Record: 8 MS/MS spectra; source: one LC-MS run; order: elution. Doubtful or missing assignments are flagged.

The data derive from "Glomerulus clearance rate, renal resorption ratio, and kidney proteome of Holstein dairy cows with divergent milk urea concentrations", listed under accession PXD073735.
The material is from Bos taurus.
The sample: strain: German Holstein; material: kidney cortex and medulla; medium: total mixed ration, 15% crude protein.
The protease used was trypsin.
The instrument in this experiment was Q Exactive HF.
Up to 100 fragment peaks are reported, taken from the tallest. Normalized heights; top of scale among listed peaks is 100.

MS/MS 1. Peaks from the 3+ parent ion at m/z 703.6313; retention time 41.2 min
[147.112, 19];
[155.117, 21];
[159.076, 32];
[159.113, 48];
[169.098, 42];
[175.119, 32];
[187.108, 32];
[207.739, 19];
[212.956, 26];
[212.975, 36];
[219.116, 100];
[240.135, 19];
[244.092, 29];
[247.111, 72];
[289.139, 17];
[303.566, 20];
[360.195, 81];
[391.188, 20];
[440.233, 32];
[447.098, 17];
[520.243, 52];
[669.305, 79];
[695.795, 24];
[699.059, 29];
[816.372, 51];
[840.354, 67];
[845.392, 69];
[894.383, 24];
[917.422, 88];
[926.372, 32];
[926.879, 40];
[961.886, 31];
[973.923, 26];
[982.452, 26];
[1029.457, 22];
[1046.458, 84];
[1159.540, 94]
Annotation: y1 +R 175.119, y3 +SE 391.188, y4 +E 520.243, y7 +PDI 845.392, y8 +H 982.452, y12^2+ 695.795, y14^2+ +AW[Dioxidation] 840.354, y16^2+ +GD 926.372, y17^2+ +A 961.886, b2 +VS 187.108, b2-H2O 169.098, b3-H2O 240.135, a2 159.113, int. AGD 244.092, y16^2+ iso1 926.879
Putative IDs:
1. VSAGDAW[Dioxidation]SSSM[Oxidation]HPDIESER	fairly confident
Modified residues: dioxidation on W7 and oxidation on M11; Intensity explained: 36%; Bonds covered: 9 of 18

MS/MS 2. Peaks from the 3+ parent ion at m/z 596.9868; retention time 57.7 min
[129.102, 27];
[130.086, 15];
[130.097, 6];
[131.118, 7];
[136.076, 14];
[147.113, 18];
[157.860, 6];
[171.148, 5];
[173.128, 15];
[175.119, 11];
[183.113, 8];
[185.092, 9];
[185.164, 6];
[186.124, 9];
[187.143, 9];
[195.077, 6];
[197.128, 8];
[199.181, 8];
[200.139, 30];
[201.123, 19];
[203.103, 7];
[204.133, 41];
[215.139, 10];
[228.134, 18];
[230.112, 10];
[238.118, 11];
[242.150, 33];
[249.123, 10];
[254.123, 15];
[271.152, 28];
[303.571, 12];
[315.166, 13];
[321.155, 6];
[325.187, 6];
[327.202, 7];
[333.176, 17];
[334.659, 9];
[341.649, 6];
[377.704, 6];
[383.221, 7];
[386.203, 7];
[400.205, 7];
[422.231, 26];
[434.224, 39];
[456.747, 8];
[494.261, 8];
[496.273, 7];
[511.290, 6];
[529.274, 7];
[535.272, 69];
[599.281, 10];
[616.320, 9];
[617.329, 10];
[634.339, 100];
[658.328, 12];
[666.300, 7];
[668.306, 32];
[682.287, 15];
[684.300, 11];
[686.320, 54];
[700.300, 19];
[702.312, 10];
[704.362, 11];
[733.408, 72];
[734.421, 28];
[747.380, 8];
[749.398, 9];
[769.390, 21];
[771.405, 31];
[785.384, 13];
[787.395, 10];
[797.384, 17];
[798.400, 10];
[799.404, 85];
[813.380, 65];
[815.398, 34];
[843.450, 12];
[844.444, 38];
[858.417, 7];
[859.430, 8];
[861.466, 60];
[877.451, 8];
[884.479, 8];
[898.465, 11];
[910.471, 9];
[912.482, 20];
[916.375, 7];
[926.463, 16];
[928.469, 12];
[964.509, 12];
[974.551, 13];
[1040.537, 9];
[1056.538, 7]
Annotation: no ion series assigned
Putative IDs: not identified

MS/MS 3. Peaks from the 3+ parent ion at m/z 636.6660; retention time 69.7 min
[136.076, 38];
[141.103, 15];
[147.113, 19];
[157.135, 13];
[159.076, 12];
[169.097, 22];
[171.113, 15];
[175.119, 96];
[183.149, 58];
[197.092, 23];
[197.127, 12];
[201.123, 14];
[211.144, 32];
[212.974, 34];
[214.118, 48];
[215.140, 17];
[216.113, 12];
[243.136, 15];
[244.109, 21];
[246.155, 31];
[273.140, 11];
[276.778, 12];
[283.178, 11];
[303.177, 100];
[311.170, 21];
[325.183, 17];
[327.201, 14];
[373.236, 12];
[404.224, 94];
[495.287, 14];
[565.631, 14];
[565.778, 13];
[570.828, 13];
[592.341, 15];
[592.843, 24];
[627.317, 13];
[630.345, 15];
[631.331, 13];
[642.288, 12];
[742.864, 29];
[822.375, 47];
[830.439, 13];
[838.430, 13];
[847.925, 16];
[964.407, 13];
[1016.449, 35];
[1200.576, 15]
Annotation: y1 +R 175.119, y2 +A 246.155, y3 +G 303.177, y4 +T 404.224, y8 822.375, y10 +GH 1016.449, y12 +AL 1200.576, y16^2+ 742.864, y18^2+ +PL 847.925, b2 +VN 214.118, b3 +P 311.170, b2-NH3 197.092, a3 283.178, int. TG 159.076, int. LG 171.113, int. PL-CO 183.149, int. PL 211.144, int. PLGGAV 495.287
Putative IDs:
1. VNPLGGAVALGHPLGC[Trioxidation]TGAR	fairly confident
Modified residues: trioxidation on C16; Intensity explained: 60%; Bonds covered: 10 of 19

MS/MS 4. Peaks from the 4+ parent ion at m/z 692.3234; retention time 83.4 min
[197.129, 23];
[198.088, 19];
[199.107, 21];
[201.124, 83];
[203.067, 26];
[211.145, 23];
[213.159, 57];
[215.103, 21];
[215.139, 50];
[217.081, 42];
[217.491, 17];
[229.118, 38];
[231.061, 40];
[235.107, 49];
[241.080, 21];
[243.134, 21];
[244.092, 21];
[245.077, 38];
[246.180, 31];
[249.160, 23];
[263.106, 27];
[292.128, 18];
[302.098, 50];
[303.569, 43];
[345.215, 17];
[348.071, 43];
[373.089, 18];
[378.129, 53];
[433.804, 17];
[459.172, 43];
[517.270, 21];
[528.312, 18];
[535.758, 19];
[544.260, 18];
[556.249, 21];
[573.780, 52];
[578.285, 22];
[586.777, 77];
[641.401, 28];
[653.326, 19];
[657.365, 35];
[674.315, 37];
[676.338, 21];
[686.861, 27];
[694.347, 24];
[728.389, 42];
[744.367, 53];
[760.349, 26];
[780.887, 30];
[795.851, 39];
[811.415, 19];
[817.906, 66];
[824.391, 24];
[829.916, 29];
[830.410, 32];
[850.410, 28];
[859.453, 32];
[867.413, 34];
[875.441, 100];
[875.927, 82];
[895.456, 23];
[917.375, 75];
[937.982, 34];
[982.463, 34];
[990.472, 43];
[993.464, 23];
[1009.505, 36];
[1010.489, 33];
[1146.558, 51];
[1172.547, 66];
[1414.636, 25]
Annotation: y2 +VK 246.180, y8 895.456, y9 +N 1009.505, y10 +H 1146.558, y10^2+ 573.780, y12^2+ +II 686.861, y13^2+ +D 744.367, y14^2+ +F 817.906, y15^2+ +D 875.441, y17^2+ +DV 982.463, b2 +VL 213.159, b5 +SDE 544.260, b8 +EED 917.375, int. DFD 378.129, int. EDVD 459.172
Putative IDs:
1. VLSDEEEDVDFDIIHNANDTFTVK as its M+1 isotope	confident
Modified residues: none; Intensity explained: 29%; Bonds covered: 12 of 23

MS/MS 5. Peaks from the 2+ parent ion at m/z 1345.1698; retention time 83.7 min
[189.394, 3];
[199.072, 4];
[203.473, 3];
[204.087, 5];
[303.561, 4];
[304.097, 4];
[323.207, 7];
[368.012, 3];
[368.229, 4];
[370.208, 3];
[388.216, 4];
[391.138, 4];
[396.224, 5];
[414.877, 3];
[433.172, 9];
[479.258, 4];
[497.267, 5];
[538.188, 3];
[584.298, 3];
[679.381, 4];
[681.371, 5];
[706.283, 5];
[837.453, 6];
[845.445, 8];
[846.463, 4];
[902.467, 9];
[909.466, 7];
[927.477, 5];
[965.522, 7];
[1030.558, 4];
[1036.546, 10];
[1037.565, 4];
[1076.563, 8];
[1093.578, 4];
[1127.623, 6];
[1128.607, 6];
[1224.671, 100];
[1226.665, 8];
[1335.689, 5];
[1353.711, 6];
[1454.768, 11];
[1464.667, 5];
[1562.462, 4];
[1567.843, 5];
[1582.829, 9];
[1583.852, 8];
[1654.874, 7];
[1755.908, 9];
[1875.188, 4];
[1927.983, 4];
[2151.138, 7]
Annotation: y4 388.216, y9 845.445, y10 +G 902.467, y11 +K 1030.558, y12 +P 1127.623, y13 +P 1224.671, y14 +E 1353.711, y15 +T 1454.768, y16 +L 1567.843, y17 +S 1654.874, y18 +T 1755.908, y23 2151.138, b4 538.188, b6 +PA 706.283, b14 1464.667, y4-H2O 370.208, b3-H2O 391.138, int. C[Propionamide]E 304.097, int. PPK 323.207, int. PAGGL 396.224, int. PAGGLT 497.267
Putative IDs:
1. FSC[Propionamide]EPAGGLTSLTEPPKGPGFGVQAGL as its M+1 isotope	confident
Modified residues: propionamide on C3; Intensity explained: 58%; Bonds covered: 13 of 26

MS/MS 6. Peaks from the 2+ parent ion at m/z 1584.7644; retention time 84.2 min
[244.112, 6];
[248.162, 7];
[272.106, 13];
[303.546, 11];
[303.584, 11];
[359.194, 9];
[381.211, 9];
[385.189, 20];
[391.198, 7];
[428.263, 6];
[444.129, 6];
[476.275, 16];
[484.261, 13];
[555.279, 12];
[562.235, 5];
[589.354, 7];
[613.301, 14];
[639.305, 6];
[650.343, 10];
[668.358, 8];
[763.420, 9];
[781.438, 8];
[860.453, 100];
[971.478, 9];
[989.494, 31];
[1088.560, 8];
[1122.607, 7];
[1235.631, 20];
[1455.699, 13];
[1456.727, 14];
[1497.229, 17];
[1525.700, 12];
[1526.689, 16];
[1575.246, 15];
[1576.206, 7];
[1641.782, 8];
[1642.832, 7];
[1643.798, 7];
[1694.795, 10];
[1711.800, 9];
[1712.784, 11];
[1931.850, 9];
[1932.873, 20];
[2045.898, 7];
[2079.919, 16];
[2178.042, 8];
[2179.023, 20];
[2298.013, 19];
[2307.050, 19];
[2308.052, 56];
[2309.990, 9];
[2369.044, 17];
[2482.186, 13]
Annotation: y2 +TK 248.162, y4 +VE 476.275, y5 +I 589.354, y7 +PC[Propionamide] 860.453, y8 +E 989.494, y9 +V 1088.560, y10 +F 1235.631, y12 +GY 1455.699, y17 2045.898, b15 1525.700, b17 +SV 1711.800, b19 +GY 1931.850, b21 +FV 2178.042, b22 +E 2307.050, y3-H2O 359.194, y8-H2O 971.478, b6-H2O 555.279, b7-H2O 668.358, b8-H2O 781.438, parent-NH3^2+ 1575.246, int. PC[Propionamide]-CO 244.112, int. PC[Propionamide] 272.106, int. PC[Propionamide]I 385.189, int. PC[Propionamide]IV 484.261, int. PC[Propionamide]IVE 613.301, b22 iso1 2308.052
Putative IDs:
1. SSPSLTILAGGHC[Propionamide]DDSVGYFVEPC[Propionamide]IVETK as its M+2 isotope	fairly confident
Modified residues: propionamide on C13 and propionamide on C24; Intensity explained: 60%; Bonds covered: 10 of 28

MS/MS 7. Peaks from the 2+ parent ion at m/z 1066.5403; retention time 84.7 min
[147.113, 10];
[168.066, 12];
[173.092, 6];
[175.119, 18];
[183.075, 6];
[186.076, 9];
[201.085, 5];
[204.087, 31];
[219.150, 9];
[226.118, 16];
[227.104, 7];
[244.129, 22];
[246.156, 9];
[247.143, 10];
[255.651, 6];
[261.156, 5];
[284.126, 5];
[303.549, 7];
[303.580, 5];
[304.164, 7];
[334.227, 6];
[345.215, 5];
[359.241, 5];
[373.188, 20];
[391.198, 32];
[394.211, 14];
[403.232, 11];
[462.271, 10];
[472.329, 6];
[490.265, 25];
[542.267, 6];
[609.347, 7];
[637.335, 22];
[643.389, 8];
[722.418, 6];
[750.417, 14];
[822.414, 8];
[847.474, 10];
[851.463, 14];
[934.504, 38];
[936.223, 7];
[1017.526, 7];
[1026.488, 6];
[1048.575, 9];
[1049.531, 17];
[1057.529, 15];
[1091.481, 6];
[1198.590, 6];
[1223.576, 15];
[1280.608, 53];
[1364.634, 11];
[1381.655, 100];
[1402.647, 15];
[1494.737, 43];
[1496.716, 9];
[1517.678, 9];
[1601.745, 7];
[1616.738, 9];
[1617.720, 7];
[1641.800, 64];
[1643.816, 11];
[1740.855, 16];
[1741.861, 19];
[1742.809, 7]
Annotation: y1 +R 175.119, y2 +A 246.156, y3 +L 359.241, y4 +L 472.329, y6 +GN 643.389, y8 +GF 847.474, y9 +S 934.504, y10 +D 1049.531, y11 +C[Propionamide] 1223.576, y12 +G 1280.608, y13 +T 1381.655, y14 +I 1494.737, y15 +F 1641.800, y16 +V 1740.855, b2 +DK 244.129, b3 +F 391.198, b4 +V 490.265, b5 +F 637.335, b6 +I 750.417, b7 +T 851.463, y13-NH3 1364.634, b2-H2O 226.118, b2-NH3 227.104, b3-H2O 373.188, a4 462.271, a6 722.418, parent-NH3^2+ 1057.529, int. FV-CO 219.150, int. FV 247.143, int. FVF 394.211, y16 iso1 1741.861
Putative IDs:
1. DKFVFITGC[Propionamide]DSGFGNLLAR as its M+1 isotope	confident
Modified residues: propionamide on C9; Intensity explained: 71%; Bonds covered: 15 of 18

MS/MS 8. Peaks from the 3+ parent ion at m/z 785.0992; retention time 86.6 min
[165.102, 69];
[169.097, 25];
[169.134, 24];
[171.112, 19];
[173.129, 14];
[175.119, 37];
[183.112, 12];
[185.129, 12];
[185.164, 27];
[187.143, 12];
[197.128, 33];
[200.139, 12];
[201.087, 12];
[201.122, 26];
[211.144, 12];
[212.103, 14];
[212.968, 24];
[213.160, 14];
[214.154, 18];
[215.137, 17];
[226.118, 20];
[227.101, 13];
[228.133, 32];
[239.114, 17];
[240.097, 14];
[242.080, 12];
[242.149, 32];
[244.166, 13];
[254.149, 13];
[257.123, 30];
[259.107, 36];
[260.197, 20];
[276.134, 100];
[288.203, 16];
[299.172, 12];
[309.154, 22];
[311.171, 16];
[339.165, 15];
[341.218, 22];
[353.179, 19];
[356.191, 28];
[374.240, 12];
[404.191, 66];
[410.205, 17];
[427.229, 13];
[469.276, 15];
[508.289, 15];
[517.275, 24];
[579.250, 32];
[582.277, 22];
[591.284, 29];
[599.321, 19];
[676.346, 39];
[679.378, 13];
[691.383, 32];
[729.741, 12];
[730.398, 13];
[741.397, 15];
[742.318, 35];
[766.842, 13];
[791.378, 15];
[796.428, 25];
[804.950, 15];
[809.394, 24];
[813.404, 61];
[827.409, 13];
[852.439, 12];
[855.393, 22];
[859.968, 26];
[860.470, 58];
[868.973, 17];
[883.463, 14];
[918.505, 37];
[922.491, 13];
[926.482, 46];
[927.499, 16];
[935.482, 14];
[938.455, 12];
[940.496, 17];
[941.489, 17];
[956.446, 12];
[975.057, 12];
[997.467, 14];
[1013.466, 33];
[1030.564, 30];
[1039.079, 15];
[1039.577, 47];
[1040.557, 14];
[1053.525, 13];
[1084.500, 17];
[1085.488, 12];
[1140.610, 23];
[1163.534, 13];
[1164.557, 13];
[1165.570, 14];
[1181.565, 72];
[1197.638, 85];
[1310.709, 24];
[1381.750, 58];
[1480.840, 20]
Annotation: y2 +LK 260.197, y3 +N 374.240, y5 +C[Propionamide]Q 676.346, y6 +H 813.404, y7 +L 926.482, y8 +L 1039.577, y9 +T 1140.610, y10 +G 1197.638, y10^2+ 599.321, y11 +L 1310.709, y12 +A 1381.750, y12^2+ 691.383, y13 +V 1480.840, y14^2+ +Q 804.950, y15^2+ +Q 868.973, y16^2+ +V 918.505, y17^2+ +L 975.057, y18^2+ +Q 1039.079, b2 +FQ 276.134, b3 +Q 404.191, b4 +L 517.275, y14-NH3^2+ 796.428, y15-H2O^2+ 859.968, y15-NH3^2+ 860.470, y18-NH3^2+ 1030.564, b2-NH3 259.107, int. ALG 242.149, int. QVA 299.172, int. QLV 341.218, int. VQQ 356.191, int. QQVA 427.229, int. QQLV 469.276
Putative IDs:
1. FQQLVQQVALGTLLHC[Propionamide]QNLK as its M+1 isotope	confident
Modified residues: propionamide on C16; Intensity explained: 45%; Bonds covered: 16 of 19